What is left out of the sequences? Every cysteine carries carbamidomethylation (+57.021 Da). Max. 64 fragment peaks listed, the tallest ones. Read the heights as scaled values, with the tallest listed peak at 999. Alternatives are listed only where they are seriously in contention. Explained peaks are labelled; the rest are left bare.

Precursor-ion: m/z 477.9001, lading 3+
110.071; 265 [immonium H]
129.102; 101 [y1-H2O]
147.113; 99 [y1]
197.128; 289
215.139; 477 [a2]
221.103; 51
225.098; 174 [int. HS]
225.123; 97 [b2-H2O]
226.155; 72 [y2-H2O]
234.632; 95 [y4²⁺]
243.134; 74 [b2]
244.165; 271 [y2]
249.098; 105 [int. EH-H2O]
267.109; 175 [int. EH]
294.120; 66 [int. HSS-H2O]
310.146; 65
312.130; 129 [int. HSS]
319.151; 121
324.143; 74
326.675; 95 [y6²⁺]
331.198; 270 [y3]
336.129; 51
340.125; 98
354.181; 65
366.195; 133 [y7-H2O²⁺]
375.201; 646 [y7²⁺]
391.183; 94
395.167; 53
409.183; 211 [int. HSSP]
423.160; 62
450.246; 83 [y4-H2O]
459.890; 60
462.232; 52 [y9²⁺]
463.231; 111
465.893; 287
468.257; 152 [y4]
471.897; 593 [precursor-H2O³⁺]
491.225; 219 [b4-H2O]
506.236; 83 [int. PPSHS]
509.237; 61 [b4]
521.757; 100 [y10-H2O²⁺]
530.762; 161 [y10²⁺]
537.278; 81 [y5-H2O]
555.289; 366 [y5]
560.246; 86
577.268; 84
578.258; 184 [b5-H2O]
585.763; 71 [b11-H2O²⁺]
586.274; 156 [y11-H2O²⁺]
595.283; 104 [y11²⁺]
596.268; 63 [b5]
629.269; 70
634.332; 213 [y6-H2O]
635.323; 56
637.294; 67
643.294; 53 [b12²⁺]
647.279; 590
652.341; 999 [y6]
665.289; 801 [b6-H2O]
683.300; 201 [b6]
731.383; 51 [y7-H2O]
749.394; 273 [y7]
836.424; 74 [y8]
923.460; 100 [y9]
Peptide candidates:
1. EIEHSSPPSHSPK - 99%
Formula: C61H94N18O22
Intensity explained: 78%
Bond coverage: 11 of 12
Measured neutral mass: 1430.678 Da
Stretches of unproven order: E1-I2

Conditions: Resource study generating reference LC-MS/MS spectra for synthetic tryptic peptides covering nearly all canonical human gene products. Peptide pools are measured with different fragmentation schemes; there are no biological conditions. Recorded for this sample: run type: standard. How were the ions fragmented? By HCD. Sample: chemically synthesised peptides.